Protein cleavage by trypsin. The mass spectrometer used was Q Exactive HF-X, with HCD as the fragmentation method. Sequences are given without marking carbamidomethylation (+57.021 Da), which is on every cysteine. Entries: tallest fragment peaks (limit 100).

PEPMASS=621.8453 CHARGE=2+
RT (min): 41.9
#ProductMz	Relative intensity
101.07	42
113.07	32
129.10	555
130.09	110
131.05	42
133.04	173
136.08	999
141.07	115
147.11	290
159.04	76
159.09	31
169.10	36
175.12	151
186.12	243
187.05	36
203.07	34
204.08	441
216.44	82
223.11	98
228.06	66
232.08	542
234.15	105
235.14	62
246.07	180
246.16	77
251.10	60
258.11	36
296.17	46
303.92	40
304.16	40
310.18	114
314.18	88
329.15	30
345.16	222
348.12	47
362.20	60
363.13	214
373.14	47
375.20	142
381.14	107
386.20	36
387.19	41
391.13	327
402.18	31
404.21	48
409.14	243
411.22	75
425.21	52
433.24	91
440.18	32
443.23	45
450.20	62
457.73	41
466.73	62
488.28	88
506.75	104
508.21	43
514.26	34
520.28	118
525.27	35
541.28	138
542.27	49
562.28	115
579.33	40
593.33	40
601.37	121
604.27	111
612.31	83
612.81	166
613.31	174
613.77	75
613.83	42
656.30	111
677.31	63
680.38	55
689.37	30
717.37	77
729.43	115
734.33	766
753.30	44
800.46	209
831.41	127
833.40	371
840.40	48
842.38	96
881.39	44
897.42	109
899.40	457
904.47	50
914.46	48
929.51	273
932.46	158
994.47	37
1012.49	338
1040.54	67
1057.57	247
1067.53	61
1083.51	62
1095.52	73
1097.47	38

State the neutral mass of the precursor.
1241.676 Da, found by subtracting 1.00728 from the m/z and multiplying the difference by 2.

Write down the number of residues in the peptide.
11 amino acid residues.

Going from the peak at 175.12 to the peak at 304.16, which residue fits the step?
The gap amounts to 129.04; the matching residue is glutamate (E) at residue mass 129.04.

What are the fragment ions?
175.12 y1 +R, 304.16 y2 +E, 375.20 y3 +A, 488.28 y4 +L, 601.37 y5 +L, 729.43 y6 +Q, 800.46 y7 +A, 929.51 y8 +E, 1057.57 y9 +Q, 593.33 y10²⁺ +K, 186.12 b2 +GK, 314.18 b3 +Q, 443.23 b4 +E, 514.26 b5 +A, 1040.54 y9-NH3, 520.28 y9-H2O²⁺, 169.10 b2-NH3, 296.17 b3-H2O, 425.21 b4-H2O, 101.07 Imm-Q

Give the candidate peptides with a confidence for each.
GKQEAQLLAER
Certainty: 0.99
Likely also present: CALGWDHQEK (2+, m/z 622.28): 147.11 y1, 232.08 b2, 345.16 b3, 402.18 b4, 404.21 y3, 541.28 y4, 656.30 y5, 842.38 y6, 899.40 y7, 1012.49 y8